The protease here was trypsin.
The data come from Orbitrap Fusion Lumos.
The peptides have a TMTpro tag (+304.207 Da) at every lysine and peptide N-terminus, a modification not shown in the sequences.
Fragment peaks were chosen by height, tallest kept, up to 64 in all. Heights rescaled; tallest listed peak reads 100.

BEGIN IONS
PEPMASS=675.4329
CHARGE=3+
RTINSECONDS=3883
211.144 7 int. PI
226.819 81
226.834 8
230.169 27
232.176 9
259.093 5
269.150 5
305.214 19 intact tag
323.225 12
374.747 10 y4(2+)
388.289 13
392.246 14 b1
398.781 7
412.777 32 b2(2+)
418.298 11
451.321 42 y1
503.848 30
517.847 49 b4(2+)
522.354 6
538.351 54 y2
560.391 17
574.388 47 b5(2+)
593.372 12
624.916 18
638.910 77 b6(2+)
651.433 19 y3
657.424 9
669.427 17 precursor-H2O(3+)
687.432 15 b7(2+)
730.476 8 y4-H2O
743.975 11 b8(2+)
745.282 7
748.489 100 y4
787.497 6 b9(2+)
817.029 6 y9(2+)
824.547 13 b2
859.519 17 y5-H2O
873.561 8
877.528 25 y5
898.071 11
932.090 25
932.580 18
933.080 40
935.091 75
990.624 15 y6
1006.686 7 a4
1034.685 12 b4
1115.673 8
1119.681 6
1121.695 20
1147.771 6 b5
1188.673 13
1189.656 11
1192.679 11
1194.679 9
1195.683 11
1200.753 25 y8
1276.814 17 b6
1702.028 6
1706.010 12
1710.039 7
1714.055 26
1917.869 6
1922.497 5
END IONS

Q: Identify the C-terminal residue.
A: K (lysine).

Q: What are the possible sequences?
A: {"SKPIIEPLSK": "99%"}

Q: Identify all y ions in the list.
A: y1, y2, y3, y4, y5, y6, y8 and y9.